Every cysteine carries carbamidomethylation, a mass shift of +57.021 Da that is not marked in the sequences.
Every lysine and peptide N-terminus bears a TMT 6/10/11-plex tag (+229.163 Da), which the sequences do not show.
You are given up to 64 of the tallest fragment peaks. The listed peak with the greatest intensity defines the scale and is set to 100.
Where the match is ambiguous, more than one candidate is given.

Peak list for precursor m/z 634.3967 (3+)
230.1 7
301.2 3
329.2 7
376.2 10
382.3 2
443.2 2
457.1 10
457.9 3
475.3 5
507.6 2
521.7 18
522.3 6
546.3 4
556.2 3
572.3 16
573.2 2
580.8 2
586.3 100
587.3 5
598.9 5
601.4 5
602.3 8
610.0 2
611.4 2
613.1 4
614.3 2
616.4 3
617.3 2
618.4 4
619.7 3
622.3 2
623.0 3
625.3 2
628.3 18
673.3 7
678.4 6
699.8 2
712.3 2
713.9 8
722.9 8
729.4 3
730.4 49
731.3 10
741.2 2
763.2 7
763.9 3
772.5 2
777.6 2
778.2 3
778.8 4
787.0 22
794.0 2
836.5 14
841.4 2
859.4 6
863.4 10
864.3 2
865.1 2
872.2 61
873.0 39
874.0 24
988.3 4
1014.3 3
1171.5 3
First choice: VQVKEEPSAVK - 0.99
Elemental formula: C77[13C]12H152N17[15N]3O24
Mass error: +4.2 ppm
Backbone bonds with an ion: 8 of 10
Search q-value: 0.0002
Protein match: Proliferation marker protein Ki-67 (MKI67, P46013)
Observed mass: 1900.168 Da
Stretches of unproven order: K4-E5, P7-S8
Ion assignments: y1 = 376.2; y2 = 475.3; y3 = 546.3; y5 = 730.4; y6 = 859.4; y8^2+ = 673.3; y9^2+ = 722.9; y10^2+ = 787.0; b1 = 329.2; b3 = 556.2; b5^2+ = 521.7; b6 = 1171.5; b6^2+ = 586.3; b8^2+ = 678.4; y4-NH3 = 616.4; a1 = 301.2; b2 or b4^2+ = 457.1; b9^2+ or y9-H2O^2+ = 713.9; precursor-H2O^3+ = 628.3; y5 isotope = 731.3

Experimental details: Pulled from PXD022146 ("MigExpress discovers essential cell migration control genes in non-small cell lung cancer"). The sample under study is from Homo sapiens. Recorded for this sample: material: cultured cells (cell lysate); medium: RPMI with 10% FBS. Protein digestion was performed with trypsin. Precursors were fragmented using CID; instrument: Orbitrap Fusion Lumos. Fragment masses are of low resolution, good to about 0.5 m/z.